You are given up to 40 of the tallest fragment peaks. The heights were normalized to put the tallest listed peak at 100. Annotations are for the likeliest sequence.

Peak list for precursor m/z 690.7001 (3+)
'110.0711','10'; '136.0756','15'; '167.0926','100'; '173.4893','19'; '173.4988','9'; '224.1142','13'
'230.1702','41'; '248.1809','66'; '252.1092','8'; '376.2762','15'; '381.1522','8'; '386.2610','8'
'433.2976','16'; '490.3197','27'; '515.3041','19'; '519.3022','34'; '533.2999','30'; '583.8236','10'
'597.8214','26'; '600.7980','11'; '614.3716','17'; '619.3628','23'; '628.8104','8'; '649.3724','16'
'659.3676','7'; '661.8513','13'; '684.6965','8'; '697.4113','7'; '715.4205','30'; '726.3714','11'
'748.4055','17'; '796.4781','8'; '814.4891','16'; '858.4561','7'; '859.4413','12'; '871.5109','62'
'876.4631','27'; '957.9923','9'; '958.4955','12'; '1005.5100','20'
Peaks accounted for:
376.2762 y1 +K(+229.16)
433.2976 y2 +G
490.3197 y3 +G
619.3628 y4 +E
748.4055 y5 +E
876.4631 y6 +Q
1005.5100 y7 +E
628.8104 y9++ +GH(+57.02)
386.2610 b2 +(+229.16)-GV
515.3041 b3 +E
614.3716 b4 +V
715.4205 b5 +T
814.4891 b6 +V
871.5109 b7 +G
533.2999 b8++ +H(+57.02)
597.8214 b9++ +E
661.8513 b10++ +Q
726.3714 b11++ +E
858.4561 y6-H2O
859.4413 y6-NH3
697.4113 b5-H2O
796.4781 b6-H2O
684.6965 precursor-H2O+++
224.1142 internal GH(+57.02)-CO
252.1092 internal GH(+57.02)
381.1522 internal GH(+57.02)E
110.0711 H immonium
230.1702 tag ion
Top candidate: (+229.16)-GVEVTVGH(+57.02)EQEEGGK(+229.16)
Match confidence: 0.90
Mods: a TMT 6/10/11-plex tag on the N-terminus, carbamidomethylation on H8 and a TMT 6/10/11-plex tag on K15
Monoisotopic mass: 2069.0795 Da
Mass error: -0.5 ppm
Explained intensity: 62%
Bond coverage: 13 of 14
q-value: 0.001
Residues whose order the peaks leave open: G1-V2

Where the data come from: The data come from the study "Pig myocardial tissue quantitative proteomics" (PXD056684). The sample under study is from Sus scrofa domesticus. The sample: strain: Large White; material: myocardial tissue. The protease used was trypsin. Fragment spectra were generated by HCD and measured on Orbitrap Fusion.